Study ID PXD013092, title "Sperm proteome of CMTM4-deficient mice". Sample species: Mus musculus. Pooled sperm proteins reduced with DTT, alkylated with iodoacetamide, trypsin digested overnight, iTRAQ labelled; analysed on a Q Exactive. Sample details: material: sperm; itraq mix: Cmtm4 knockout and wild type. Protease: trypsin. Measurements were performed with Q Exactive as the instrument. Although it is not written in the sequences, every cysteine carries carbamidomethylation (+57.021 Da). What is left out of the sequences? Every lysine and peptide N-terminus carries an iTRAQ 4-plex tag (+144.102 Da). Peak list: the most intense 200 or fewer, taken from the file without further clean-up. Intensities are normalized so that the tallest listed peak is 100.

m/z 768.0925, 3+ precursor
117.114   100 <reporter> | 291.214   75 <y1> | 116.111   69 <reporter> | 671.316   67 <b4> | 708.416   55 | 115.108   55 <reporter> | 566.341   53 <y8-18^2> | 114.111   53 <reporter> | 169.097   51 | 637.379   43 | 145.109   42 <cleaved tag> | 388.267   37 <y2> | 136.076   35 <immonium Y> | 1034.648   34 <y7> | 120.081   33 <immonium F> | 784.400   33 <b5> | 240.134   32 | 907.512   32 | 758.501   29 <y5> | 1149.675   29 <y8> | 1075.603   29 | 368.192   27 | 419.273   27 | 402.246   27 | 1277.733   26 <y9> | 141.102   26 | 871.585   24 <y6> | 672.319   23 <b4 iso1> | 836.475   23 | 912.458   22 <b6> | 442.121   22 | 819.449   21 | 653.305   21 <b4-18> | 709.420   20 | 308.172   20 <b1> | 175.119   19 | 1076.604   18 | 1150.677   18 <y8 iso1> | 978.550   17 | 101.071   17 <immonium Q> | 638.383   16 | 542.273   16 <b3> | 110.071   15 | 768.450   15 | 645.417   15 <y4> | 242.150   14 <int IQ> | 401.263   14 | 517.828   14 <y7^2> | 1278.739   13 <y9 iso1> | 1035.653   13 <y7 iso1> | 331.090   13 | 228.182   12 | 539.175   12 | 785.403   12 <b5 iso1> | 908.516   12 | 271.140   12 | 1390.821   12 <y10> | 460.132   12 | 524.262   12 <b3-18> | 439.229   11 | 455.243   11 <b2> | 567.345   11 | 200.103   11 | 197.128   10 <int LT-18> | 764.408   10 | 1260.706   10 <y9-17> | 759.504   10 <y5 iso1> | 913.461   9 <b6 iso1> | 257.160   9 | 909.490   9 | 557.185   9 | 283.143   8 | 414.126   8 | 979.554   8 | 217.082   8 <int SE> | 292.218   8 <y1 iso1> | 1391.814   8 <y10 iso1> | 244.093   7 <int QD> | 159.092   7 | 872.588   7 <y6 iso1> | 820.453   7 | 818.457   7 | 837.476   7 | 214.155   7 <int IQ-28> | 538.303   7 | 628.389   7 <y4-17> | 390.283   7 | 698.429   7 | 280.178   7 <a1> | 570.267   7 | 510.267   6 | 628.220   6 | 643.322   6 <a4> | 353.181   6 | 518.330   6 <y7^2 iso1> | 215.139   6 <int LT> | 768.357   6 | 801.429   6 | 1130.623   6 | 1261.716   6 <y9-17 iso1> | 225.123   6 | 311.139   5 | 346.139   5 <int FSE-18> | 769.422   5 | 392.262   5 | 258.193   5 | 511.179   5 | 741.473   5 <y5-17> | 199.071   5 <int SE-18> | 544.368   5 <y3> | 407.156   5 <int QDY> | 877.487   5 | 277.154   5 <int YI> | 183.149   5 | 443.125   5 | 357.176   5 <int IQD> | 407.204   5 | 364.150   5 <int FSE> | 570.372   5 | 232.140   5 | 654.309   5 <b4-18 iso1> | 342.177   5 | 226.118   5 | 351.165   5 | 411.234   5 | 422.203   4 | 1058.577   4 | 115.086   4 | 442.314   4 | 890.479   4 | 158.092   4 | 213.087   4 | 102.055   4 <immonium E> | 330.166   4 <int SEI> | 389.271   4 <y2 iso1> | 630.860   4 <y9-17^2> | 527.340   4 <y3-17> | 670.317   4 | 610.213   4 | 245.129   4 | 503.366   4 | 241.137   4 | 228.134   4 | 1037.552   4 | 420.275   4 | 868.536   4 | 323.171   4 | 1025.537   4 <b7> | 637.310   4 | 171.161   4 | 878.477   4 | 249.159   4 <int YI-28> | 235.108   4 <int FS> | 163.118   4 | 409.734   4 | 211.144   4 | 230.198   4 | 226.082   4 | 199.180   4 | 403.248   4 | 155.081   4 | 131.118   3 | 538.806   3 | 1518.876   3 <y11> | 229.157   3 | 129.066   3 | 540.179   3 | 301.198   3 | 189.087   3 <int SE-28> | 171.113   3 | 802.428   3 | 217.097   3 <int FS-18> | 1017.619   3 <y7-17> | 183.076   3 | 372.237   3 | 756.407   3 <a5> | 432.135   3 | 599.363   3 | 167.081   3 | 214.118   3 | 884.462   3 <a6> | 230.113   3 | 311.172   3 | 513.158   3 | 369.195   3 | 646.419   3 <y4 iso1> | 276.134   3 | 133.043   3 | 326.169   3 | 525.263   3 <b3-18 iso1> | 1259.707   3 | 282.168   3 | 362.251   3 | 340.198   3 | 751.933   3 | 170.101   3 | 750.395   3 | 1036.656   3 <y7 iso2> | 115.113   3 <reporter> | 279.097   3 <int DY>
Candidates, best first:
- YFSEIQIQDYILTRPK	0.99
Chemical formula: C102[13C]6H168N24[15N]2O29; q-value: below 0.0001; Protein: WAP four-disulfide core domain 16 (Wfdc16, A2A5H4); Position in protein: 34-49; Order taken from the database: none